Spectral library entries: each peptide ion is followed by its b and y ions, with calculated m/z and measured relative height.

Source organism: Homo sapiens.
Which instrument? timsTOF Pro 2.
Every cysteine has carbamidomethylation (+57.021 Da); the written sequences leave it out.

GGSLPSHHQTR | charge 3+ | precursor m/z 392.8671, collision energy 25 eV
315.17 [71.19] [b4], 404.23 [16.66] [y3], 431.72 [25.76] [y7++], 488.26 [100.00] [y8++], 541.28 [31.81] [y4]
678.34 [72.71] [y5], 765.38 [50.00] [y6], 862.43 [16.66] [y7]

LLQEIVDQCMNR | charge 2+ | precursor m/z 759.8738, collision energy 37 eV
227.18 [8.61] [b2], 289.16 [32.59] [y2], 355.23 [33.33] [b3], 420.20 [20.97] [y3], 484.28 [100.00] [b4]
580.23 [32.96] [y4], 597.36 [20.59] [b5], 696.43 [17.60] [b6], 708.29 [39.33] [y5], 811.46 [20.23] [b7]
823.32 [47.19] [y6], 922.39 [38.21] [y7], 1035.47 [29.96] [y8], 1099.55 [7.87] [b9], 1164.51 [37.45] [y9]
1292.57 [22.09] [y10]

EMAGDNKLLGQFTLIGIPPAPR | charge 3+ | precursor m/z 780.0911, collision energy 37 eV
261.09 [38.79] [b2], 269.16 [23.49] [y5++], 332.13 [18.15] [b3], 440.26 [39.50] [y4], 537.31 [100.00] [y5]
579.28 [9.61] [b11++], 618.22 [3.92] [b6], 650.40 [4.63] [y6], 652.82 [4.27] [b12++], 703.34 [8.90] [b13++]
707.42 [68.70] [y7], 759.88 [3.92] [b14++], 820.50 [31.32] [y8], 859.40 [7.47] [b8], 933.59 [18.51] [y9]
972.48 [7.47] [b9], 1004.07 [17.80] [y19++], 1029.50 [11.74] [b10], 1034.64 [27.05] [y10], 1039.59 [18.15] [y20++]
1157.56 [7.47] [b11], 1405.68 [7.47] [b13], 1688.87 [4.63] [b16]

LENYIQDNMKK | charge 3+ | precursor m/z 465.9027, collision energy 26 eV
275.21 [47.68] [y2], 318.16 [76.90] [y5++], 357.18 [70.75] [b3], 406.25 [100.00] [y3], 520.29 [78.47] [y4]
577.29 [18.46] [y9++], 635.32 [84.62] [y5], 763.38 [75.39] [y6], 876.46 [93.85] [y7], 1039.52 [32.30] [y8]